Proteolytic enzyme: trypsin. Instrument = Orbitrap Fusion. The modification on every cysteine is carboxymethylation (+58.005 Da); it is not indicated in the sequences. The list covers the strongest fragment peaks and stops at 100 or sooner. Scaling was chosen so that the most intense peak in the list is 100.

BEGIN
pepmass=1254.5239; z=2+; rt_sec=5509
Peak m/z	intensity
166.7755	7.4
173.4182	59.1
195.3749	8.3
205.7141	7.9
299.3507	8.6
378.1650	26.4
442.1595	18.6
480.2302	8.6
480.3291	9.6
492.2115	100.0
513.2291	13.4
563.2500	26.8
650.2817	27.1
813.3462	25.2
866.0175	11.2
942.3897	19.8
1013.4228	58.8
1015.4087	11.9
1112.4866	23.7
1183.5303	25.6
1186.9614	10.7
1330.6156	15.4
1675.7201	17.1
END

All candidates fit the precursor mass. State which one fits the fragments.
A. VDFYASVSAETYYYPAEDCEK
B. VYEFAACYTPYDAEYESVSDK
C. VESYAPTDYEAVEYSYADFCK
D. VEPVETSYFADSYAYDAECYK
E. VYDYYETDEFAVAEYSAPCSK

The answer is E.

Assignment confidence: confident
Marked peaks:
ion	m/z
y4+	492.2115
y9+	1013.4228
y6+	650.2817
y5+	563.2500
b3+	378.1650
y11+	1183.5303
y7+	813.3462
y10+	1112.4866
y8+	942.3897
int(YDY)	442.1595
y15+	1675.7201
y12+	1330.6156